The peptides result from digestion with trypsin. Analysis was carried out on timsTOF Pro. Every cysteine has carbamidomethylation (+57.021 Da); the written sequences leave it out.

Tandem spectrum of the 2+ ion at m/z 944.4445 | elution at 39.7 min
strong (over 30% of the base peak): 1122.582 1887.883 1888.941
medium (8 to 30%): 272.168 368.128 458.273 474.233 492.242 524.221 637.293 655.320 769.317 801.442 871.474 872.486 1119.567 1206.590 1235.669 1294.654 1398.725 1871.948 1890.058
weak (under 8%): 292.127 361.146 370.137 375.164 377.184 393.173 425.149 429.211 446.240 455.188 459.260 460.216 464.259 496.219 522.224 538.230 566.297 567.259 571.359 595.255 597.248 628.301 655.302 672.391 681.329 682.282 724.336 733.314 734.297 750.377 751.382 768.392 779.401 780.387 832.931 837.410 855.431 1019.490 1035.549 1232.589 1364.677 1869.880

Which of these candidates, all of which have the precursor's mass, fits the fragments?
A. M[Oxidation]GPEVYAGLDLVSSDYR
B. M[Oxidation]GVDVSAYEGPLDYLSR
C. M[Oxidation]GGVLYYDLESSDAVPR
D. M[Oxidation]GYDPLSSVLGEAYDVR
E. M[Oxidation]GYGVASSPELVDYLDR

E

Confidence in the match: 0.99
Ion assignments: 1887.883 is precursor, 524.221 is b5, 368.128 is b3, 1119.567 is y9, 1206.590 is y10, 769.317 is b8, 595.255 is b6, 496.219 is a5, 566.297 is y4, 780.387 is y6, 682.282 is b7, 1364.677 is y12, 425.149 is b4, 567.259 is a6, 460.216 is b5-64, 681.329 is y5